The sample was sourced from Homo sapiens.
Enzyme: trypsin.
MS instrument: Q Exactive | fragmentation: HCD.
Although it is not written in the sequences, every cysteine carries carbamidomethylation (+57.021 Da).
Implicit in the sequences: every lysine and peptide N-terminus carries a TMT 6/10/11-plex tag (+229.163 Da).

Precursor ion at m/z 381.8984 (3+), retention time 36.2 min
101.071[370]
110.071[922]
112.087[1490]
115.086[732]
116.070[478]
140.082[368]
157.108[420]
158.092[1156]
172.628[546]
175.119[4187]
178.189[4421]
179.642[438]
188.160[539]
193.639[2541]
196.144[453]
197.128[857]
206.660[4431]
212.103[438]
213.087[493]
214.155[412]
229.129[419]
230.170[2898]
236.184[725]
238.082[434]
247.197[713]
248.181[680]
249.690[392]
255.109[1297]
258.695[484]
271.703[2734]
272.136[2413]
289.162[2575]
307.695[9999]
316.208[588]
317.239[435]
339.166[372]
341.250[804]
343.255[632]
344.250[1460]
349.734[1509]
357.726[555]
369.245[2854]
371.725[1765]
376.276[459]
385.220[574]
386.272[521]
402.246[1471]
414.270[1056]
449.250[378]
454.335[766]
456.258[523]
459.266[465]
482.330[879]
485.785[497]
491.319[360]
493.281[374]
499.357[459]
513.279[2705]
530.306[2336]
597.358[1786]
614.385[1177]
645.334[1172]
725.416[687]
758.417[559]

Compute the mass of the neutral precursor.
Mass (neutral) 1142.673 Da, computed as (m/z − 1.00728) × 3.

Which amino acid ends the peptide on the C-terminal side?
Arginine, written R.

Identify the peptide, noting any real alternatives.
1. RIDQLNR - very likely, 90%

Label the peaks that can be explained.
| m/z | ion |
|---|---|
| 175.119 | y1 |
| 289.162 | y2 |
| 402.246 | y3 |
| 530.306 | y4 |
| 645.334 | y5 |
| 758.417 | y6 |
| 386.272 | b1 |
| 193.639 | b1^2 |
| 499.357 | b2 |
| 614.385 | b3 |
| 307.695 | b3^2 |
| 371.725 | b4^2 |
| 157.108 | y1-H2O |
| 158.092 | y1-NH3 |
| 272.136 | y2-NH3 |
| 385.220 | y3-NH3 |
| 513.279 | y4-NH3 |
| 482.330 | b2-NH3 |
| 597.358 | b3-NH3 |
| 725.416 | b4-NH3 |
| 101.071 | imm Q |
| 112.087 | imm R-NH3 |
| 230.170 | cleaved tag |